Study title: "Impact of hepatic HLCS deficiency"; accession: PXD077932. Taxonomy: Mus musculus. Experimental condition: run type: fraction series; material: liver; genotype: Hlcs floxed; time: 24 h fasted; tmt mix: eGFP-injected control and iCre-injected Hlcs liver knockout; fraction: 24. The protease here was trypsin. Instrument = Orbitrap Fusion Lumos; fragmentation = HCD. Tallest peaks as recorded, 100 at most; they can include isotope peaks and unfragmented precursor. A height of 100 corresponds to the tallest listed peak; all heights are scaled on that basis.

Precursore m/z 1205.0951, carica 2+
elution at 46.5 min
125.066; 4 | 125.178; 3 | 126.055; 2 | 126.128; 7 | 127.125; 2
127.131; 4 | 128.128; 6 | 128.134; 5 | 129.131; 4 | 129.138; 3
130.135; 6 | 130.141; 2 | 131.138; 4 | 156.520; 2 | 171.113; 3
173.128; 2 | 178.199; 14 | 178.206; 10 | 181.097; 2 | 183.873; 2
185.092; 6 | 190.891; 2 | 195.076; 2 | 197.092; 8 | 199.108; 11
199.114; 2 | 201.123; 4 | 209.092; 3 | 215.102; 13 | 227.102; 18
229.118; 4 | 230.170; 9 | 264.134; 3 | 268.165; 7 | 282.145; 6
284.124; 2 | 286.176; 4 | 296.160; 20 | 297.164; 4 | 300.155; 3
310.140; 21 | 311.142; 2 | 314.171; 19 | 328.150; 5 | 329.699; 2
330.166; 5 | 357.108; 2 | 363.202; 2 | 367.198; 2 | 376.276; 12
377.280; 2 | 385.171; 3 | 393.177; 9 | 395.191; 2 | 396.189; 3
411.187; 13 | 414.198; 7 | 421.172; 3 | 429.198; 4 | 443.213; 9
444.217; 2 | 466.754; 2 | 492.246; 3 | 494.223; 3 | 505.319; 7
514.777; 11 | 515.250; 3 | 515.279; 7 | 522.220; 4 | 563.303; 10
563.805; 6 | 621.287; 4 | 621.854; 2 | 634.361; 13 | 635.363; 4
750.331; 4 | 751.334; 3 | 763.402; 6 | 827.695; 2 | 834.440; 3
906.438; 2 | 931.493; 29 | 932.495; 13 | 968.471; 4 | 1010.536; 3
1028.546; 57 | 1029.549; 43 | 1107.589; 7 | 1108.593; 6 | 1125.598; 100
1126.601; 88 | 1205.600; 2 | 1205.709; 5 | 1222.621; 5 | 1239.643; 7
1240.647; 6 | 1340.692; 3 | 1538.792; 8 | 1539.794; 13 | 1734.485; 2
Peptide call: (+42.01)-ATVEPETTPTTNPPPAEEEK(+229.16)
Assignment confidence: 99%
Runners-up: none
Modified residues: acetylation on the N-terminus and a TMT 6/10/11-plex tag on K20
Molecular formula: C101[13C]4H166N23[15N]O40
Calculated mass: 2408.1798 Da
Precursor error: -1.7 ppm
Matched intensity: 80%
Backbone bonds with an ion: 14 of 19
Species: Mus musculus
Neutral mass: 2408.176 Da
Residues the ladder does not order: A1-T2, P5-T8, P9-T10
Matched peaks: y1 at 376.276 | y2 at 505.319 | y3 at 634.361 | y4 at 763.402 | y5 at 834.440 | y6 at 931.493 | y7 at 1028.546 | y8 at 1125.598 | y9 at 1239.643 | y10 at 1340.692 | y12 at 1538.792 | b2 at 215.102 | b3 at 314.171 | b4 at 443.213 | y7-H2O at 1010.536 | y8-H2O at 1107.589 | y9-NH3 at 1222.621 | b2-H2O at 197.092 | b3-H2O at 296.160 | a3 at 286.176 | int TP-CO at 171.113 | int TV-CO at 173.128 | int TP-H2O at 181.097 | int TP at 199.108 | int TV at 201.123 | int EP-H2O at 209.092 | int EP at 227.102 | int VE at 229.118 | int TTP-H2O at 282.145 | int TTP at 300.155 | int PET-H2O at 310.140 | int PET at 328.150 | int TVE at 330.166 | int PPPA at 363.202 | int PPAE at 395.191 | int PTTN at 414.198 | int PETT at 429.198 | int PPPAE at 492.246 | int PPPAEE at 621.287 | whole tag at 230.170 | reporter at 126.128 | reporter at 127.125 | reporter at 127.131 | reporter at 128.128 | reporter at 128.134 | reporter at 129.131 | reporter at 129.138 | reporter at 130.135 | reporter at 130.141 | reporter at 131.138 | b3-H2O M+1 at 297.164 | int PET-H2O M+1 at 311.142 | y1 M+1 at 377.280 | b4 M+1 at 444.217 | y3 M+1 at 635.363 | y6 M+1 at 932.495 | y7 M+1 at 1029.549 | y8-H2O M+1 at 1108.593 | y8 M+1 at 1126.601 | y9 M+1 at 1240.647 | y12 M+1 at 1539.794